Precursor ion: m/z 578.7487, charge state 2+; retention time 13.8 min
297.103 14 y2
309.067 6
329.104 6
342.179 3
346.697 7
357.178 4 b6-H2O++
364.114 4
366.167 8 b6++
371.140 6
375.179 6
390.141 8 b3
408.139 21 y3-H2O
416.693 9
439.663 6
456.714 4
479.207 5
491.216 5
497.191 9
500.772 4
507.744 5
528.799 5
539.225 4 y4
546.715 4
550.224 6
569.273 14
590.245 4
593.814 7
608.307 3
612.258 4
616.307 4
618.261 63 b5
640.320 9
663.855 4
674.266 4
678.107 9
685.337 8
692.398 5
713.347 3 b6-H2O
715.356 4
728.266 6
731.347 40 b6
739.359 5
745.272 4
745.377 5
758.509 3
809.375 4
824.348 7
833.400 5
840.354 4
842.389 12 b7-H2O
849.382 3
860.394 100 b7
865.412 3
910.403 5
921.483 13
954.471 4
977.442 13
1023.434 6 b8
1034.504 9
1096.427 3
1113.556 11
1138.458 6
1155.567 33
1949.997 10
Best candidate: DHHVEIEYD
Match probability: 0.90
Mods: none; Elemental formula: C50H69N13O19; Matched intensity: 46%; Backbone bonds with an ion: 5 of 8; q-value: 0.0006; Protein match: Fibrinogen gamma chain (FGG, A0A8D0SAB4); Peptide ends: one end was not made by the enzyme

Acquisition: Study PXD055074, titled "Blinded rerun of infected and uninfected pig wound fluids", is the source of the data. Organism: Sus scrofa domesticus. The proteins had been digested by trypsin. For these measurements the instrument was timsTOF HT.